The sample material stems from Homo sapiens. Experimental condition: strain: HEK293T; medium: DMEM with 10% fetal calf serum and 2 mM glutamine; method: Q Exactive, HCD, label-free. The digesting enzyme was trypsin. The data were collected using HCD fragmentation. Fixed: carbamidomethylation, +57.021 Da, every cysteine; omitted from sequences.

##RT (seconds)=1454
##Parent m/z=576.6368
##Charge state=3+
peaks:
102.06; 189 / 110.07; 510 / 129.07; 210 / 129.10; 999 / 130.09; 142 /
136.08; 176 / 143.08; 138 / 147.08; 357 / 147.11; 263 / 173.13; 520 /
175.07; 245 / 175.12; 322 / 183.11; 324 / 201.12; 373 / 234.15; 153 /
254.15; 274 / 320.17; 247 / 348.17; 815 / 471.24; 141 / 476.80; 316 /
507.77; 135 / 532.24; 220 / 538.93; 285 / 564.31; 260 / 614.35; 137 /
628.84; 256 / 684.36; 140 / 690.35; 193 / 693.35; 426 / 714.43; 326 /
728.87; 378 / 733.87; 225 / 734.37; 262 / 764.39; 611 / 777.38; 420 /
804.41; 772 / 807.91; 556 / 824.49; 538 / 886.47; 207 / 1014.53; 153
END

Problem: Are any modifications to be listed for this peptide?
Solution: Nope.

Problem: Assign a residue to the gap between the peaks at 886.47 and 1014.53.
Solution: Gap 128.06: glutamine (Q), residue mass 128.06.

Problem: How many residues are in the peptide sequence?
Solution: A total of 16 residues.

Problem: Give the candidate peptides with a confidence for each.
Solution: LSAAEEIQGDGPKKER - 99%

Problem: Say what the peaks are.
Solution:
175.12: y1
714.43: y6
886.47: y8
1014.53: y9
507.77: y9++
564.31: y10++
628.84: y11++
693.35: y12++
728.87: y13++
764.39: y14++
807.91: y15++
201.12: b2
684.36: y12-H2O++
183.11: b2-H2O
254.15: b3-H2O
173.13: a2
143.08: int. AA
102.06: imm E

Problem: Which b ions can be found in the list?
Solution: b2.

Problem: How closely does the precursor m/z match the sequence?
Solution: The calculated m/z equals 576.6356; accordingly, the error equals +2.1 ppm.